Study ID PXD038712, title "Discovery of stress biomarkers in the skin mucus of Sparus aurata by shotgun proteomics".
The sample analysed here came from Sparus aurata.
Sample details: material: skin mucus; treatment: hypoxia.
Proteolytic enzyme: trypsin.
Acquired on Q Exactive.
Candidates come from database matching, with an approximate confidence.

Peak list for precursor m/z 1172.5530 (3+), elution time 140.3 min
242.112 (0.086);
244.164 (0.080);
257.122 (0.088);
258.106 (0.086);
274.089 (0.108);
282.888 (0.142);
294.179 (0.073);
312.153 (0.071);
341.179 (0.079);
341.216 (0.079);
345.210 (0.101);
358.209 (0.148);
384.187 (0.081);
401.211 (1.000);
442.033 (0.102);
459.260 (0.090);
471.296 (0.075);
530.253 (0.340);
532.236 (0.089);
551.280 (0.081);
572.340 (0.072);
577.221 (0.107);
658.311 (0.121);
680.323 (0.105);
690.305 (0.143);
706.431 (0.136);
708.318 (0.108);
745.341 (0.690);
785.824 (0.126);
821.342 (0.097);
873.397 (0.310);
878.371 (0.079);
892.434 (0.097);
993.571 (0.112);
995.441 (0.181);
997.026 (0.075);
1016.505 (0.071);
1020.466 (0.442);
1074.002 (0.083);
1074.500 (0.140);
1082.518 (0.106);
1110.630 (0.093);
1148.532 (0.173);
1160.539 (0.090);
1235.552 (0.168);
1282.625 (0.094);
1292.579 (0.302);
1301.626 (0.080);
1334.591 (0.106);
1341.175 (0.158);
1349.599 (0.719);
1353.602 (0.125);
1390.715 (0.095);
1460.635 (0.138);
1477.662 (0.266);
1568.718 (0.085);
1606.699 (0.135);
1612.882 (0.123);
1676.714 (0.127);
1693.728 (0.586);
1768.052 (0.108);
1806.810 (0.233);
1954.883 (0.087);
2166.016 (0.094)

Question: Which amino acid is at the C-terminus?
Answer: Arginine, written R.

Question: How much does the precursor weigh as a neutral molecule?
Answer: Neutral mass: 3514.637 Da; formula: (m/z − 1.00728) × 3.

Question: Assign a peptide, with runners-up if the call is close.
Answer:
#1 SFSSEGIMGVQQTPLFISEQGGSQFQSQEPER - 99%

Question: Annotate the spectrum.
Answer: 257.122 -> internal QQ, 258.106 -> internal EQ, 358.209 -> internal PLF, 384.187 -> y3-NH3, 401.211 -> y3, 459.260 -> internal TPLF, 471.296 -> internal PLFI, 530.253 -> y4, 577.221 -> b6-H2O, 658.311 -> y5, 680.323 -> a7, 690.305 -> b7-H2O, 708.318 -> b7, 745.341 -> y6, 821.342 -> b8-H2O, 873.397 -> y7, 878.371 -> b9-H2O, 995.441 -> b10, 1020.466 -> y8, 1074.002 -> y19-NH3++, 1074.500 -> y19-NH3++ iso1, 1082.518 -> y19++, 1148.532 -> y9, 1235.552 -> y10, 1292.579 -> y11, 1301.626 -> y23-H2O++, 1334.591 -> b13-H2O, 1349.599 -> y12, 1460.635 -> y13-NH3, 1477.662 -> y13, 1606.699 -> y14, 1676.714 -> y15-NH3, 1693.728 -> y15, 1806.810 -> y16

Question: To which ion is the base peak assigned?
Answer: That peak, m/z 401.211, is y3: the last 3 residues (PER), charge 1+.

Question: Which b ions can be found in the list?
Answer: b7 and b10.

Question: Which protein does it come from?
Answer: Uncharacterized LOC115578787 (LOC115578787, A0A671VS94), residues 1708 to 1739.